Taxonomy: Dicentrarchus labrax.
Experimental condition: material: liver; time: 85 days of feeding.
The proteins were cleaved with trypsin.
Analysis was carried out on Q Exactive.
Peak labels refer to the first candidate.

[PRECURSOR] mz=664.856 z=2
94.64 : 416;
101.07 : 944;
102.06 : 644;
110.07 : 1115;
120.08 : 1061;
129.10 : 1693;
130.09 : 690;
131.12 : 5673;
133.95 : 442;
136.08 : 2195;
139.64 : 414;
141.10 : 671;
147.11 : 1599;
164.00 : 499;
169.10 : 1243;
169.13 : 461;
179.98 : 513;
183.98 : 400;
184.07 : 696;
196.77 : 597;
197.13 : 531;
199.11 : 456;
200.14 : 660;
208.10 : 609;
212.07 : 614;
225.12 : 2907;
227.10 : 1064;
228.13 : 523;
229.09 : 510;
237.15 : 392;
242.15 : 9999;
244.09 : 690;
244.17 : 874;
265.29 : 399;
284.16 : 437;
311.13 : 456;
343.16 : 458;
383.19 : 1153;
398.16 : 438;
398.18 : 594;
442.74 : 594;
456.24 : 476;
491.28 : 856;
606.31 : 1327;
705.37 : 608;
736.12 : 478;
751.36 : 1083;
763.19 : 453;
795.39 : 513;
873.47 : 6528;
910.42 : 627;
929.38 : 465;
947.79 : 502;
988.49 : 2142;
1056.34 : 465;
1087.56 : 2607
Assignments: 101.07 = imm Q; 129.10 = y1-H2O; 130.09 = y1-NH3; 141.10 = internal-PA-CO; 147.11 = y1; 169.10 = internal-PA; 200.14 = internal-QV-CO; 225.12 = b2-NH3; 228.13 = internal-QV; 242.15 = b2; 343.16 = internal-QVD; 383.19 = internal-VDPA; 456.24 = b4; 491.28 = y5; 606.31 = y6; 705.37 = y7; 873.47 = y9; 988.49 = y10; 1087.56 = y11
Hits:
1. LQVDPAVDTSGVK - firm, 99%
Explained intensity: 57%
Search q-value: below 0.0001
Organism: Dicentrarchus labrax
Measured neutral mass: 1327.697 Da
Order taken from the database: L1-Q2, P5-A6, T9-V12